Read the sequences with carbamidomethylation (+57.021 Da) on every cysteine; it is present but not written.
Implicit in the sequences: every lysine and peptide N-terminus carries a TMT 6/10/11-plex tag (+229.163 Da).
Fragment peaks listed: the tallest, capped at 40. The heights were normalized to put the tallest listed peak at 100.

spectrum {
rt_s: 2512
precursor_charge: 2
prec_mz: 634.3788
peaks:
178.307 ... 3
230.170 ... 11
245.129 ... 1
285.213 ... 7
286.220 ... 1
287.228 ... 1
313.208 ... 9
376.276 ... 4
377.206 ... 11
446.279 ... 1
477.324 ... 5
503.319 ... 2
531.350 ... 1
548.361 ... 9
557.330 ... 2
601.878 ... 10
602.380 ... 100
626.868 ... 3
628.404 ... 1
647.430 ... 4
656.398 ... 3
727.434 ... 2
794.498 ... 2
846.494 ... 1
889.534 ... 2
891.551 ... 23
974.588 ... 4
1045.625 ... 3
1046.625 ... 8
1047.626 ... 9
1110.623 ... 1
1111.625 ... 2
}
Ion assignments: 376.276 [y1+]; 477.324 [y2+]; 548.361 [y3+]; 647.430 [y4+]; 794.498 [y5+]; 891.551 [y6+]; 446.279 [y6++]; 377.206 [b1+]; 557.330 [b3-CH4SO+]; 656.398 [b4-CH4SO+]; 727.434 [b5-CH4SO+]; 602.380 [prec-CH4SO++]; 230.170 [whole tag]
What it could be:
1. M[Oxidation]PFVATK - very high
Elemental formula: C53[13C]8H100N10[15N]2O14S; Calculated monoisotopic mass: 1266.7412 Da; Bonds covered: 6 of 6; Precursor neutral mass: 1266.743 Da; Stretches of unproven order: none

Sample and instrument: The sample material stems from Arabidopsis thaliana. Sample details: strain: Col-4; material: seedlings; genotype: wild type; medium: half-strength Murashige and Skoog, 1% sucrose, agar; fraction: 5. Protease for the digest: trypsin. Acquisition: HCD on Orbitrap Fusion Lumos.